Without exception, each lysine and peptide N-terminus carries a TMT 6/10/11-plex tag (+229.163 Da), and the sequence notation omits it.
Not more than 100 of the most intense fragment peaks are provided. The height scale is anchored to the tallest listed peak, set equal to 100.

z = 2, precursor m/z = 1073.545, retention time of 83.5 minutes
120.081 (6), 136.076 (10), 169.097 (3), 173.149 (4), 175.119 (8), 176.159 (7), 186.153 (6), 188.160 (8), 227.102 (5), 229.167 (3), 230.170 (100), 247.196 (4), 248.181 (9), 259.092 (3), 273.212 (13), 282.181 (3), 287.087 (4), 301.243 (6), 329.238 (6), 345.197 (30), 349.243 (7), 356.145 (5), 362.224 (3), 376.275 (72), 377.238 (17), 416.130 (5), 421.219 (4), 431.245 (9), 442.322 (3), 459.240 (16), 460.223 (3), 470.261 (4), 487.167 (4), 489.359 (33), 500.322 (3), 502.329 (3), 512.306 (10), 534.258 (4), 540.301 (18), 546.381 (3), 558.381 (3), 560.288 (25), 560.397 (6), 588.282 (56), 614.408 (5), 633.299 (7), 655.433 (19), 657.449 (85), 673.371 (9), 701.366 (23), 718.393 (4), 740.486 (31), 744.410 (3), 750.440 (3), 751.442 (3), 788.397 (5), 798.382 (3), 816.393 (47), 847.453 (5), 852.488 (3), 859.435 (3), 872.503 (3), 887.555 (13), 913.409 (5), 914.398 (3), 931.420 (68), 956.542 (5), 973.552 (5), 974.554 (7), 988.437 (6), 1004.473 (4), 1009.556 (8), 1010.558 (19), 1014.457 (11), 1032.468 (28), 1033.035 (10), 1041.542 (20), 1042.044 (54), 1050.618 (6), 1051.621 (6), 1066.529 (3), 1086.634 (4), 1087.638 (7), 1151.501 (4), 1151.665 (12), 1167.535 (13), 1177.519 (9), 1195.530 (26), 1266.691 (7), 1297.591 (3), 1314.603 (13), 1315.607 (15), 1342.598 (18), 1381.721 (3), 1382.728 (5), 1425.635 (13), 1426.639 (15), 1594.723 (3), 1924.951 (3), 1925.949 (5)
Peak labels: 376.275 (y1); 489.359 (y2); 560.397 (y3); 657.449 (y4); 345.197 (b1); 459.240 (b2); 588.282 (b3); 701.366 (b4); 816.393 (b5); 931.420 (b6); 1032.468 (b7); 1195.530 (b8); 1342.598 (b9); 740.486 (y5-CH4SO); 887.555 (y6-CH4SO); 1050.618 (y7-CH4SO); 1151.665 (y8-CH4SO); 1266.691 (y9-CH4SO); 1381.721 (y10-CH4SO); 798.382 (b5-H2O); 913.409 (b6-H2O); 914.398 (b6-NH3); 1014.457 (b7-H2O); 1177.519 (b8-H2O); 1425.635 (b10-CH4SO); 431.245 (a2); 560.288 (a3); 673.371 (a4); 788.397 (a5); 1004.473 (a7); 1167.535 (a8); 1314.603 (a9); 1041.542 (precursor-CH4SO++); 169.097 (internal PA); 282.181 (internal PAL); 120.081 (Imm-F); 136.076 (Imm-Y); 230.170 (intact tag); 1051.621 (y7-CH4SO M+1); 1315.607 (a9 M+1); 1426.639 (b10-CH4SO M+1)
Top candidate: DNEIDDTYFM(ox)PALK, probability 99%
Modifications: oxidation on M10
Molecular formula: C90[13C]8H150N18[15N]2O31S
Bonds covered: 13 of 13
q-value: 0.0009
Source protein: Probable cytochrome P450 28d1 (Cyp28d1, Q9VMT5)
Location: 478-491
Observed mass: 2145.075 Da
Stretches of unproven order: none

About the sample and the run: The sample was obtained from Drosophila melanogaster. Protease used: trypsin. The measurements used Orbitrap Fusion as the mass spectrometer and HCD for fragmentation.